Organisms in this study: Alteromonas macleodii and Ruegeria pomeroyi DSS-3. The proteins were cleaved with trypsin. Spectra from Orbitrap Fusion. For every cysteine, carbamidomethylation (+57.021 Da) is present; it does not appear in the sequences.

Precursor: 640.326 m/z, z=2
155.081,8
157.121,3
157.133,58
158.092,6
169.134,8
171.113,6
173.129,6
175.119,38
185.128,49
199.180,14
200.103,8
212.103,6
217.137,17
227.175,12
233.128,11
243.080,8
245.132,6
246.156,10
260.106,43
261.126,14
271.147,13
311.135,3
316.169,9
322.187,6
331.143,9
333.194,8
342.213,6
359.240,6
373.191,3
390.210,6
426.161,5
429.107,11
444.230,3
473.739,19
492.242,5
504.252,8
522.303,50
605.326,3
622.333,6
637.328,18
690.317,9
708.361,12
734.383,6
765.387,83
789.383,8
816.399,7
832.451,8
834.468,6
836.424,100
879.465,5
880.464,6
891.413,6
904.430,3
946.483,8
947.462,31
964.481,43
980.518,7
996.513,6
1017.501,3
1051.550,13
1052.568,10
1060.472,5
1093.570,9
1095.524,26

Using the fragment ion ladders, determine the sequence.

Charge 2+ and m/z 640.326 put the neutral mass of the precursor at 1278.637 Da.

Start at 19.018 (water plus a proton) and follow the y series from the C-terminus:
y1 175.119: +156.101 = R
y2 246.156: +71.037 = A
y3 359.240: +113.084 = L/I
y4 522.303: +163.063 = Y
y5 637.328: +115.025 = D
y6 708.361: +71.033 = A
y7 765.387: +57.026 = G
y8 836.424: +71.037 = A
y9 964.481: +128.057 = Q
y10 1095.524: +131.043 = M
What remains between the final y ion and the whole peptide (MH+)? 184.12 = a gap that may be A + L/I (this step gives no order)

The b ions, taken from the N-terminus, build up from a proton (1.007):
b2 185.128: +184.121 = a gap that may be A + L/I (this step gives no order)
b3 316.169: +131.041 = M
b4 444.230: +128.061 = Q

What the steps support is [184.121 Da]MQAGADYLAR; they leave the rest open. Each L may be isoleucine.

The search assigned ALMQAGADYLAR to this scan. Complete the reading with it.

AL accounts for the 184.121 gap (calc. 184.121).
Total: 1278.639 Da calculated, 1278.637 Da from the precursor.

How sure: high, 99%
Peak assignments:
ion	m/z
y(8)	836.424
y(7)	765.387
a(2)	157.133
y(4)	522.303
b(2)	185.128
int. MQ	260.106
y(9)	964.481
y(1)	175.119
y(9)-NH3	947.462
y(10)	1095.524
y(9)-H2O^2	473.739
y(5)	637.328
int. LM-CO	217.137
y(6)	708.361
y(2)	246.156
int. MQA	331.143
b(3)	316.169
y(9)-H2O	946.483
int. QA	200.103
y(3)	359.240
y(1)-NH3	158.092
int. LM	245.132
y(3)-NH3	342.213
b(4)	444.230
int. LMQ	373.191
Probable co-eluting peptide: ILATSGIYLNGR, 2+, precursor 639.36. Ions: b(2) 227.175, y(5) 622.333, y(8) 879.465, y(9) 980.518, y(10) 1051.550